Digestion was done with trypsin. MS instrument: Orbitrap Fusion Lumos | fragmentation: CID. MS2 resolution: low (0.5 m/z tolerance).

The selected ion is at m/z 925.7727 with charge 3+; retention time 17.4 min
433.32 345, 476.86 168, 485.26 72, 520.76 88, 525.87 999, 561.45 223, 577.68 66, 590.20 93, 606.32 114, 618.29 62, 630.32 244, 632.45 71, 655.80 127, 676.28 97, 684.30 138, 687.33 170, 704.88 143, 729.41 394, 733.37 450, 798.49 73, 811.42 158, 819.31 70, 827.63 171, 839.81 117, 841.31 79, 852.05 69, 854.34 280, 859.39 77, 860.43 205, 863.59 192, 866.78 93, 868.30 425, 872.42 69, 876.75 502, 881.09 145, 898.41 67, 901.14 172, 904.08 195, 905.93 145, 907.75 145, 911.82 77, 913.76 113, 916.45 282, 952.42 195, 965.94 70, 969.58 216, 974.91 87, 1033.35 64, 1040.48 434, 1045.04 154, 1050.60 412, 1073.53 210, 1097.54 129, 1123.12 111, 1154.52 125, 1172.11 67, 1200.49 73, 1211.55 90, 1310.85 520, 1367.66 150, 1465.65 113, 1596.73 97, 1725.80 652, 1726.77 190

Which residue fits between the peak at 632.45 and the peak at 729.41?
Difference 96.96, in line with proline (P) (residue mass 97.05).

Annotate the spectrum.
| m/z | ion |
|---|---|
| 433.32 | y2 |
| 561.45 | y3 |
| 632.45 | y4 |
| 729.41 | y5 |
| 1050.60 | y8 |
| 525.87 | y8^2 |
| 590.20 | y9^2 |
| 676.28 | y11^2 |
| 704.88 | y12^2 |
| 1465.65 | y13 |
| 733.37 | y13^2 |
| 811.42 | y15^2 |
| 839.81 | y16^2 |
| 868.30 | y17^2 |
| 904.08 | y18^2 |
| 1045.04 | y22^2 |
| 1073.53 | y23^2 |
| 630.32 | b6 |
| 687.33 | b7 |
| 841.31 | b9 |
| 898.41 | b10 |
| 969.58 | b11 |
| 1040.48 | b12 |
| 1097.54 | b13 |
| 1154.52 | b14 |
| 577.68 | b14^2 |
| 1211.55 | b15 |
| 606.32 | b15^2 |
| 1596.73 | b20 |
| 1725.80 | b21 |
| 863.59 | b21^2 |
| 911.82 | b22^2 |
| 1172.11 | b27^2 |
| 1200.49 | b28^2 |
| 798.49 | y6-H3PO4 |
| 819.31 | y17-H3PO4^2 |
| 859.39 | y17-H2O^2 |
| 974.91 | b24-H3PO4^2 |
| 1123.12 | b27-H3PO4^2 |
| 655.80 | b16^2 or y12-H3PO4^2 |
| 684.30 | b17^2 or y13-H3PO4^2 |
| 1310.85 | b16 or y12-H3PO4 |
| 1367.66 | b17 or y13-H3PO4 |
| 1726.77 | b21 13C |

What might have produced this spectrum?
[TMT6plex]-SAGGGAGPGGAAGGGVGGGDEPGS[Phospho]PAQGK[TMT6plex]
Reliability: 99%